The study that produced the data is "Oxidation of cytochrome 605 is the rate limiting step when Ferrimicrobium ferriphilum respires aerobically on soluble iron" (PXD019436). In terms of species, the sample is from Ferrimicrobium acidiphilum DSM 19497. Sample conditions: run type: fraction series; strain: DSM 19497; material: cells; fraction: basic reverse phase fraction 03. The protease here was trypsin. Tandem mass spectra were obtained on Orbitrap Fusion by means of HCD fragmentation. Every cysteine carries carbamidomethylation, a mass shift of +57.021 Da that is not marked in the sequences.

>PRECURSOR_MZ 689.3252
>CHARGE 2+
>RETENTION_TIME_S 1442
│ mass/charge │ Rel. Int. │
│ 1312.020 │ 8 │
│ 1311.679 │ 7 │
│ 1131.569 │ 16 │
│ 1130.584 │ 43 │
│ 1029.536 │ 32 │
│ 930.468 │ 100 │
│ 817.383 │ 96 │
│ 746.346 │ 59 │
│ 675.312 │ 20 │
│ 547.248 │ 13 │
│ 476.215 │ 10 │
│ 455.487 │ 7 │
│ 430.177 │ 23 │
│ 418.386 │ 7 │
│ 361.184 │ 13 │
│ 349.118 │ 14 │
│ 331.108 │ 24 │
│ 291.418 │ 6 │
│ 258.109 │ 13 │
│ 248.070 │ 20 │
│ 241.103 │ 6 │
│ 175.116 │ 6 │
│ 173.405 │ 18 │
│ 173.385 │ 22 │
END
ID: SCTVLAAQADGRE
Confidence in the match: confident
Mods: only the fixed ones
Molecular formula: C54H92N18O22S
From protein: Carbon monoxide dehydrogenase small chain (coxS, A0A0D8FWN7)
Protein positions: 58-70
Organism: Ferrimicrobium acidiphilum
Precursor neutral mass: 1376.636 Da
Residues whose order the peaks leave open: S1-C2, G11-E13
Explained peaks:
ion	m/z
y3	361.184
y4	476.215
y5	547.248
y6	675.312
y7	746.346
y8	817.383
y9	930.468
y10	1029.536
y11	1130.584
b2	248.070
b3	349.118
b3-H2O	331.108
b4-H2O	430.177